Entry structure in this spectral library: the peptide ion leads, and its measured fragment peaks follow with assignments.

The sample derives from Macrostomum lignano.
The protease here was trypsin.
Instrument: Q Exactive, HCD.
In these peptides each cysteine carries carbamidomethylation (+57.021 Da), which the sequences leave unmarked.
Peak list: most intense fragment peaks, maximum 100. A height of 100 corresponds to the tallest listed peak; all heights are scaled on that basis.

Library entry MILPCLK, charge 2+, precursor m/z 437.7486
104.053,25% [M immonium] 110.072,5% 120.081,4% 129.103,4% [y1-H2O+] 130.086,2% [y1-NH3+]
133.043,4% [C(cam) immonium] 136.076,2% 143.118,2% 147.113,3% [y1+] 156.077,12%
159.092,4% 167.082,2% 169.134,2% 172.116,36% 175.119,2%
183.149,3% [internal LP-CO] 199.181,3% [internal IL-CO] 210.160,1% 211.145,3% [internal LP] 217.137,100% [a2+]
227.176,2% [internal IL] 230.096,4% [internal PC-CO] 245.132,24% [b2+] 246.128,2% [internal CL-CO] 258.091,23% [internal PC]
259.145,2% [y4++] 260.197,7% [y2+] 274.122,2% [internal CL] 280.166,5% 303.372,1%
325.130,2% 342.156,4% 343.181,2% 353.164,4% 371.175,21% [internal LPC]
389.187,2% 420.228,12% [y3+] 426.272,2% 456.264,3% 484.259,6% [internal ILPC]
499.270,2% [y4-H2O+] 517.281,57% [y4+] 612.354,6% 630.365,32% [y5+] 743.450,6% [y6+]
746.990,2%
Posterior probability: 0.99

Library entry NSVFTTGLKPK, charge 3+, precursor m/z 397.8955
101.071,1% 102.055,3% 103.055,1% 115.021,1% 115.050,5%
120.081,55% [F immonium] 124.076,4% 127.086,1% 129.066,5% 129.102,53% [y1-H2O+]
130.086,6% [y1-NH3+] 134.027,3% 136.076,7% 141.102,8% 143.118,2%
147.113,7% [y1+] 156.077,5% 157.061,9% 157.097,2% 157.133,9%
158.092,1% 159.076,2% 159.091,1% 159.113,14% 160.042,2%
167.045,3% 167.081,2% 169.097,12% 174.087,10% [a2+] 175.107,4%
175.119,6% 176.107,11% 178.053,100% 184.071,4% [b2-H2O+] 185.092,2%
185.128,2% 186.091,1% 186.124,8% 187.107,3% 187.144,2%
197.092,6% 201.123,1% 202.082,7% [b2+] 203.102,3% 214.118,3%
215.139,1% 219.149,8% 221.092,2% 221.128,13% 224.103,2%
225.087,1% 226.155,6% [y2-H2O+] 227.139,1% [y2-NH3+] 231.112,4% 235.144,2%
237.087,4% 238.118,2% 239.102,8% 242.113,2% [internal TTG-H2O] 242.186,3%
244.165,18% [y2+] 247.144,3% 249.123,7% 255.145,2% 256.129,3%
260.124,3% [internal TTG] 267.097,2% 271.686,2% [y5++] 272.160,3% [internal TGL] 283.140,4% [b3-H2O+]
294.181,2% 299.207,1% [internal GLK] 301.150,3% [b3+] 313.205,4% [y6-H2O++] 322.210,4% [y6++]
332.159,1% 341.715,2% 344.160,3% 345.188,2% 345.213,3%
346.209,3% 354.249,1% [y3-H2O+] 354.724,1% 363.728,1% [y7-H2O++] 372.260,5% [y3+]
372.734,4% [y7++] 373.208,2% [internal TTGL] 400.255,2% [internal TGLK] 428.258,2% 437.262,3% [y8-H2O++]
446.268,5% [y8++] 485.344,2% [y4+] 520.276,2% 542.365,13% [y5+] 579.324,3%
609.335,6% 643.413,16% [y6+] 680.371,3% 744.460,10% [y7+] 891.529,3% [y8+]
Posterior probability: 0.99

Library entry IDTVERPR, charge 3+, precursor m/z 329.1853
101.071,7% 102.055,6% [E immonium] 106.032,5% 110.072,13% 112.087,16% [R-NH3 immonium]
113.071,3% 115.087,8% 116.071,5% 117.018,3% 118.032,19%
120.081,9% 127.087,3% 129.066,4% 129.102,43% 130.050,3%
130.086,10% 136.076,21% 141.102,8% 143.118,20% 144.065,10%
145.097,4% 147.076,3% 147.113,7% 148.076,16% 154.086,5%
155.118,7% 157.108,4% [y1-H2O+] 157.134,3% 158.092,8% [y1-NH3+] 160.043,8%
167.093,3% 170.060,4% 171.076,5% 171.113,4% 173.128,32%
174.992,47% 175.119,63% [y1+] 176.989,20% 178.053,6% 183.113,11%
183.149,3% 185.165,8% 186.124,3% 187.112,6% 189.087,22%
193.097,29% 197.128,6% 199.071,8% 201.123,21% [a2+] 210.025,4%
214.640,21% [y3++] 217.082,13% 229.118,8% [b2+] 231.097,4% 244.165,3%
247.144,4% 252.997,6% 253.166,6% 254.160,5% [y2-H2O+] 255.145,8% [y2-NH3+]
257.653,3% 270.144,4% 270.192,3% 272.171,24% [y2+] 286.150,9%
286.187,3% 288.002,4% 288.203,7% 298.139,7% 303.213,6%
316.009,7% 320.182,4% [y5-NH3++] 331.210,6% 338.182,20% 348.712,5%
357.205,4% 357.224,10% 370.213,4% [y6-H2O++] 379.219,93% [y6++] 385.219,21% [internal VER]
387.199,4% 411.247,7% [y3-NH3+] 416.298,6% 419.214,4% 427.727,21% [y7-H2O++]
436.732,100% [y7++] 446.235,7% 484.287,4% 486.266,4% [internal TVER] 486.303,5%
497.282,4% 503.330,13% 522.277,3% 540.288,33% [y4-NH3+] 545.303,5%
557.312,7% [y4+] 601.291,4% 639.356,16% [y5-NH3+] 656.383,4% [y5+] 716.357,6%
Posterior probability: 0.99

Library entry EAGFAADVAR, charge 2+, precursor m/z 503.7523
101.071,2% [internal AG-CO] 102.056,15% [a1+] 104.053,6% 110.061,2% 110.072,8%
112.088,2% [R-NH3 immonium] 113.354,1% 120.081,100% [F immonium] 129.066,5% [internal AG] 129.103,27%
130.065,2% 130.086,14% 136.076,12% 138.091,2% 141.102,3%
143.082,2% [internal AA] 147.076,8% 147.113,16% 155.082,16% 155.118,3%
158.092,7% [y1-NH3+] 159.092,7% 169.097,6% 169.133,1% 171.112,2% [internal VA]
172.116,3% 173.092,25% [a2+] 173.129,5% 175.119,35% [y1+] 177.102,29% [internal GF-CO]
183.077,25% [b2-H2O+] 183.113,9% 185.165,2% 186.123,2% 187.108,2%
187.144,2% 191.118,2% 197.129,2% 199.107,1% 199.181,5%
201.087,7% [b2+] 201.124,5% 204.134,15% 205.098,7% [internal GF] 211.108,2%
212.103,10% 212.140,2% 213.160,4% 215.139,1% 217.137,6%
223.156,2% 229.130,7% [y2-NH3+] 231.098,5% 233.129,7% 240.134,2%
241.082,2% 242.150,8% 242.188,1% 244.129,2% 244.166,4%
246.127,4% 246.156,7% [y2+] 258.109,10% [b3+] 258.146,2% 259.093,2%
261.124,5% 263.139,10% 270.145,5% 272.123,2% 276.135,5% [internal AGF]
316.128,2% 329.183,1% 333.192,2% 345.225,28% [y3+] 357.177,1% [internal AADV]
359.171,16% 367.198,6% 377.182,2% [a4+] 387.167,9% [b4-H2O+] 390.231,2%
405.177,1% [b4+] 460.252,16% [y4+] 464.251,21% 506.266,2% 531.290,33% [y5+]
578.275,2% 597.292,2% 602.326,53% [y6+] 611.367,2% 634.357,3%
682.401,2% 718.361,2% 735.373,2% 736.372,5% 747.441,2%
749.395,6% [y7+] 750.740,2% 761.379,1% 779.455,6% 806.417,22% [y8+]
Posterior probability: 0.99